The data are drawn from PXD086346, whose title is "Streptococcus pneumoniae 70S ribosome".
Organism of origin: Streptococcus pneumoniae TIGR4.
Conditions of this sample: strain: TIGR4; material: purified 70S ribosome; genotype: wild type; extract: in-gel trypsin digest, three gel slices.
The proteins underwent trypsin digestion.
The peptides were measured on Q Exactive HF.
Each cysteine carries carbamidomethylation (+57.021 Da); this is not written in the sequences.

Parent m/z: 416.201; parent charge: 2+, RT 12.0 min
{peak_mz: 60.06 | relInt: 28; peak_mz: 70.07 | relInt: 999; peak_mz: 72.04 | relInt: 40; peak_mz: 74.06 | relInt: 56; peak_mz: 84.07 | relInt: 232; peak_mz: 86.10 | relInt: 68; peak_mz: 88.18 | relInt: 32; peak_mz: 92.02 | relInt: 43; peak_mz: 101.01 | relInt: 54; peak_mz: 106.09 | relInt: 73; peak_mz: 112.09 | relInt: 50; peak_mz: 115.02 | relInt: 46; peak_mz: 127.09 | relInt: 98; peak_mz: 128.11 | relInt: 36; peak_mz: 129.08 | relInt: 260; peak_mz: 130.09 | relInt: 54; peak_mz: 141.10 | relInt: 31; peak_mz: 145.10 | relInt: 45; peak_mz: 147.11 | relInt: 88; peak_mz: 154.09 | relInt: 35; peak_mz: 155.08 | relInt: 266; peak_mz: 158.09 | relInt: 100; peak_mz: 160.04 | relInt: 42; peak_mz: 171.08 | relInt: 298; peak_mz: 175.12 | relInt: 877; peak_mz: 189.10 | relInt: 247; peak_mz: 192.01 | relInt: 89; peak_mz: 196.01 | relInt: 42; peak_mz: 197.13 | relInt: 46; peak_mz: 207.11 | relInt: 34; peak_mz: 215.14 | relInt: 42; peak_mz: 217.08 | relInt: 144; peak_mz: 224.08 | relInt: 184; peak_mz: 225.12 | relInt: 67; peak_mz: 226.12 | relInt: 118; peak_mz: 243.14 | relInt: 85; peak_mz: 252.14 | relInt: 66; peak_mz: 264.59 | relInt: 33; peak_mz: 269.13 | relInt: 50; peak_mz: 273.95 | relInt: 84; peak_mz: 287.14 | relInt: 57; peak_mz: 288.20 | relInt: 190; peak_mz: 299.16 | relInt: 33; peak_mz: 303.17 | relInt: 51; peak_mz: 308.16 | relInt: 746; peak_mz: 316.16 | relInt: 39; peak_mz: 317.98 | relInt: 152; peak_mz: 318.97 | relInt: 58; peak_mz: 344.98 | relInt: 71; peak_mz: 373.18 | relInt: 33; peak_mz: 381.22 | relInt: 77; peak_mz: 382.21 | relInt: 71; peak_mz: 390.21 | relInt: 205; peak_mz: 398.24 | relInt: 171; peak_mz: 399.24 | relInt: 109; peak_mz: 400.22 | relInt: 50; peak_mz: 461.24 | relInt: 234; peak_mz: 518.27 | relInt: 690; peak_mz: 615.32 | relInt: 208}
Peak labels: y1 at 175.12, y4 at 390.21, y5 at 461.24, y6 at 518.27, y7 at 615.32, y7^2+ at 308.16, b2 at 217.08, y1-NH3 at 158.09, y3-NH3 at 316.16, y4-NH3 at 373.18, y7-H2O^2+ at 299.16, a1 at 74.06, internal-PG-CO at 127.09, internal-PG at 155.08, internal-PGA at 226.12, internal-GAGT at 287.14, immonium P at 70.07, immonium R-NH3 at 112.09
Suggested sequence: TDPGAGTGR
Assignment confidence: near certain, 99%
Chemical formula: C32H54N12O14; Intensity explained: 58%; Cleavages seen: 5 of 8; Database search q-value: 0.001; Neutral mass: 830.387 Da; Residues whose order the peaks leave open: T1-D2, G6-G8